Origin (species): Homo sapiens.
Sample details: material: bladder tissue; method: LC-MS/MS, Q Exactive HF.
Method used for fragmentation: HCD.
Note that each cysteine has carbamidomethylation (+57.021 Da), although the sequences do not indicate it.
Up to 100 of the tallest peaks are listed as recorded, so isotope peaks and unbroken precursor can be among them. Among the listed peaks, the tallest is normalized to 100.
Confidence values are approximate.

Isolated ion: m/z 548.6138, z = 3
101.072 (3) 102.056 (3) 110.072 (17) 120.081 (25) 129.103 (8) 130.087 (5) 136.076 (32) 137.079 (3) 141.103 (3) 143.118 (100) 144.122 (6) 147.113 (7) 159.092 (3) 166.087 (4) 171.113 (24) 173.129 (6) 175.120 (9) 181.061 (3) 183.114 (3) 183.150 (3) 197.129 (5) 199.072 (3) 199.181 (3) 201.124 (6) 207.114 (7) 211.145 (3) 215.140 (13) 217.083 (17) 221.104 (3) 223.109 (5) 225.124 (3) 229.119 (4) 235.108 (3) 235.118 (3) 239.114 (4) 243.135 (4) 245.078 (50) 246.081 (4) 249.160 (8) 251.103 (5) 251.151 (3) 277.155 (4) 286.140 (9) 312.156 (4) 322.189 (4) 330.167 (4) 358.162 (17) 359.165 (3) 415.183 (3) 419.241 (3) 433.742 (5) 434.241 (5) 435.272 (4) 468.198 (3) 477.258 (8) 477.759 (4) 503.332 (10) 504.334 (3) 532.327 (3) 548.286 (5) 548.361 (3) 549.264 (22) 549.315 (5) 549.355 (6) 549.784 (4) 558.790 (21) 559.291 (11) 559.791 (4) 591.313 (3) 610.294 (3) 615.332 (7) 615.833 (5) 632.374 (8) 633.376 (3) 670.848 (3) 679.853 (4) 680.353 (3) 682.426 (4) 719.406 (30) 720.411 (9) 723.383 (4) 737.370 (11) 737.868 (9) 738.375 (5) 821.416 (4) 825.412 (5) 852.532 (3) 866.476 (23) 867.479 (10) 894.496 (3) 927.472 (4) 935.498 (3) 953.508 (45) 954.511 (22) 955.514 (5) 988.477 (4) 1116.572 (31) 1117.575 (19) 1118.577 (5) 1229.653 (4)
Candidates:
- GLDEIYSFSESLRK, 99%
Formula: C73H114N18O25
Calculated mass: 1642.8203 Da
Backbone bonds with an ion: 10 of 13
Protein match: X-ray repair cross-complementing protein 5 (XRCC5, P13010)
Taxon: Homo sapiens
Residues the ladder does not order: G1-L2, S11-R13
Explained peaks:
| m/z | ion |
|---|---|
| 102.056 | imm E |
| 120.081 | imm F |
| 129.103 | y1-H2O |
| 130.087 | y1-NH3 |
| 136.076 | imm Y |
| 137.079 | imm Y M+1 |
| 143.118 | a2 |
| 144.122 | a2 M+1 |
| 147.113 | y1 |
| 171.113 | b2 |
| 173.129 | int(SL-CO) |
| 183.114 | int(SL-H2O) |
| 199.072 | int(SE-H2O) |
| 201.124 | int(SL) |
| 207.114 | int(SF-CO) |
| 215.140 | int(EI-CO) |
| 217.083 | int(SE) |
| 223.109 | int(YS-CO) |
| 225.124 | int(EI-H2O) |
| 229.119 | int(LD) |
| 235.108 | int(SF) |
| 243.135 | int(EI) |
| 245.078 | int(DE) |
| 246.081 | int(DE) M+1 |
| 249.160 | int(IY-CO) |
| 251.103 | int(YS) |
| 277.155 | int(IY) |
| 286.140 | b3 |
| 312.156 | int(ESL-H2O) |
| 330.167 | int(ESL) |
| 358.162 | int(LDE) |
| 359.165 | int(LDE) M+1 |
| 415.183 | b4 |
| 433.742 | y7^2+ |
| 434.241 | y7^2+ M+1 |
| 477.258 | y8^2+ |
| 477.759 | y8^2+ M+1 |
| 503.332 | y4 |
| 504.334 | y4 M+1 |
| 558.790 | y9^2+ |
| 559.291 | y9^2+ M+1 |
| 559.791 | y9^2+ M+2 |
| 615.332 | y10^2+ |
| 615.833 | y10^2+ M+1 |
| 632.374 | y5 |
| 633.376 | y5 M+1 |
| 670.848 | y11-H2O^2+ |
| 679.853 | y11^2+ |
| 680.353 | y11^2+ M+1 |
| 719.406 | y6 |
| 720.411 | y6 M+1 |
| 737.370 | y12^2+ |
| 737.868 | y12^2+ M+1 |
| 738.375 | y12^2+ M+2 |
| 866.476 | y7 |
| 867.479 | y7 M+1 |
| 935.498 | y8-H2O |
| 953.508 | y8 |
| 954.511 | y8 M+1 |
| 955.514 | y8 M+2 |
| 1116.572 | y9 |
| 1117.575 | y9 M+1 |
| 1118.577 | y9 M+2 |
| 1229.653 | y10 |